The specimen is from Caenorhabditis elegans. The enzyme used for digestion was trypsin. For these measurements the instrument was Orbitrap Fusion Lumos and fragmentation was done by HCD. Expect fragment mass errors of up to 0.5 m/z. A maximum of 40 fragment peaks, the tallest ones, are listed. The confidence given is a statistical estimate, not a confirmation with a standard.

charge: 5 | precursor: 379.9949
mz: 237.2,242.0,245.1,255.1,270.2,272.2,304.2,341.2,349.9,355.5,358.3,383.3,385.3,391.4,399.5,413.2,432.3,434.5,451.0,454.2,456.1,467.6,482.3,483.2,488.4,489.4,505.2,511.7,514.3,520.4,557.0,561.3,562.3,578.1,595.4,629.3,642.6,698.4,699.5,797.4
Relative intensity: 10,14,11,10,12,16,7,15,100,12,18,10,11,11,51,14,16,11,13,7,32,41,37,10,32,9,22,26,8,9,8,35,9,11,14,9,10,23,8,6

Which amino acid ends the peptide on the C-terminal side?
R, arginine.

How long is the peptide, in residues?
Its length is 15 residues.

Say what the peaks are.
[(304.2, "y_2"), (432.3, "y_3"), (561.3, "y_4"), (698.4, "y_5"), (349.9, "y_5++"), (797.4, "y_6"), (399.5, "y_6++"), (456.1, "y_7++"), (520.4, "y_8++"), (578.1, "y_9++"), (642.6, "y_10++"), (557.0, "y_13+++"), (482.3, "b_4-H2O"), (595.4, "b_5-H2O"), (483.2, "b_4-H2O isotope"), (562.3, "y_4 isotope"), (699.5, "y_5 isotope")]

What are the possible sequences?
  EVDRLEDELVHEKER [99%]

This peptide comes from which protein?
Tropomyosin isoforms a/b/d/f (lev-11, Q22866), residues 252 to 266.